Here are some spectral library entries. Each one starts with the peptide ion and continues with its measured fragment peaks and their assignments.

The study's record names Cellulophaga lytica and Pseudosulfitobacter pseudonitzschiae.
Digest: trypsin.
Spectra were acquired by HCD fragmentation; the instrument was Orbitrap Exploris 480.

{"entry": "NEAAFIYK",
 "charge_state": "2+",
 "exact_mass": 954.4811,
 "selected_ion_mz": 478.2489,
 "mz_values": [102.055, 104.053, 110.071, 120.081, 129.102, 130.087, 136.076, 141.103, 143.118, 147.113, 157.061, 157.134, 169.097, 171.077, 171.113, 175.120, 181.060, 185.057, 186.124, 199.072, 212.103, 216.098, 226.083, 227.066, 244.093, 244.166, 245.130, 253.083, 256.093, 281.077, 282.108, 290.149, 297.120, 310.176, 315.130, 332.198, 385.244, 402.246, 403.239, 423.261, 426.217, 429.175, 457.172, 458.275, 461.223, 499.184, 514.264, 517.270, 529.312, 570.332, 586.331, 618.321, 632.338, 641.366, 677.330, 697.405, 712.402, 715.338, 733.353, 741.365, 840.392, 841.444, 851.419, 852.438],
 "intensity_values": [41, 11, 29, 64, 72, 34, 68, 12, 31, 64, 12, 26, 11, 15, 11, 16, 12, 15, 25, 35, 16, 62, 22, 11, 48, 12, 9, 13, 10, 31, 22, 35, 9, 100, 20, 15, 15, 17, 11, 63, 22, 13, 11, 14, 33, 11, 13, 16, 12, 47, 51, 17, 24, 79, 12, 13, 99, 13, 23, 15, 13, 14, 22, 10],
 "assignment": ["imm. E", "", "", "imm. F", "y1-H2O", "y1-NH3", "imm. Y", "", "", "y1", "", "", "", "", "", "", "", "", "", "", "", "a2", "b2-H2O", "b2-NH3", "b2", "", "", "", "", "", "", "AAF internal", "b3-H2O", "y2", "b3", "AFI internal", "", "", "", "y3", "", "", "", "", "", "", "", "", "", "y4", "", "", "", "y5", "", "", "y6", "", "", "", "", "y7", "", ""]}
Confidence in the match: 0.99

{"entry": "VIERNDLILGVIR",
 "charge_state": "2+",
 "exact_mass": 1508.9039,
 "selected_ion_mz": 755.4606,
 "mz_values": [110.071, 120.081, 129.102, 136.076, 147.113, 175.120, 185.166, 207.114, 213.161, 235.109, 260.197, 271.177, 407.090, 413.164, 446.298, 450.094, 463.247, 489.282, 512.237, 535.185, 559.386, 579.173, 584.862, 606.184, 607.171, 620.328, 675.340, 685.391, 692.243, 720.251, 725.403, 727.371, 741.384, 746.455, 746.955, 750.071, 750.408, 783.549, 784.445, 788.426, 789.436, 790.922, 847.469, 860.407, 897.538, 898.567, 904.013, 925.486, 953.549, 976.037, 1012.514, 1013.537, 1026.588, 1033.549, 1069.070, 1123.638, 1140.571, 1222.726, 1239.643, 1280.720, 1335.812, 1340.730, 1368.696, 1481.733],
 "intensity_values": [15, 8, 39, 21, 18, 29, 12, 9, 7, 6, 18, 6, 16, 10, 13, 22, 10, 8, 14, 41, 10, 10, 17, 9, 13, 9, 45, 12, 10, 28, 7, 33, 12, 10, 17, 23, 7, 27, 15, 25, 100, 9, 12, 15, 10, 7, 6, 16, 8, 7, 28, 7, 15, 9, 9, 10, 21, 10, 11, 10, 12, 7, 12, 10],
 "assignment": ["", "", "", "", "", "y1", "a2", "", "b2", "", "", "y2-NH3", "", "", "", "", "", "", "", "", "", "", "y10 2+", "", "", "", "", "", "", "", "", "b6", "", "precursor-H2O 2+", "precursor-NH3 2+", "", "", "y7", "", "", "", "", "", "", "", "y8", "", "", "b8", "", "", "", "", "", "", "b10", "", "b11", "", "y11-NH3", "b12", "", "", ""]}
Confidence in the match: 0.99

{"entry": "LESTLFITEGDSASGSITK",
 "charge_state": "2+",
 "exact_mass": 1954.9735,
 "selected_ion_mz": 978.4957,
 "mz_values": [108.733, 129.102, 136.075, 147.114, 215.139, 233.131, 243.133, 249.159, 261.126, 261.162, 277.157, 284.164, 302.174, 356.223, 390.165, 395.196, 413.203, 431.217, 447.190, 449.240, 498.299, 505.303, 516.307, 526.297, 544.310, 560.278, 592.331, 649.329, 663.378, 673.364, 679.390, 691.376, 724.409, 733.405, 750.394, 762.406, 766.420, 860.433, 865.447, 875.507, 876.483, 884.953, 890.593, 909.458, 917.451, 918.966, 922.448, 934.498, 961.519, 1051.487, 1062.649, 1072.069, 1152.539, 1154.562, 1191.691, 1265.619, 1379.772, 1380.754, 1381.739, 1412.693, 1414.732, 1525.814, 1768.869, 1769.960],
 "intensity_values": [7, 26, 17, 12, 16, 9, 21, 28, 8, 9, 9, 9, 7, 6, 7, 8, 28, 18, 6, 7, 7, 7, 12, 12, 10, 8, 16, 7, 13, 11, 8, 13, 7, 12, 21, 14, 13, 7, 8, 9, 10, 38, 11, 8, 41, 7, 41, 8, 8, 30, 11, 10, 100, 9, 7, 52, 10, 7, 8, 48, 10, 8, 15, 11],
 "assignment": ["", "y1-H2O", "", "y1", "a2", "", "b2", "", "", "LF internal", "", "", "a3", "", "", "", "b4-H2O", "b4", "", "STLF internal", "", "y5", "", "b5-H2O", "", "", "y6", "", "y7", "b6-H2O", "", "b6", "", "", "y8", "", "", "", "", "", "", "", "", "", "", "", "y10", "", "", "y11", "", "", "y12", "", "", "y13", "", "", "", "y14", "", "", "", ""]}
Confidence in the match: 0.99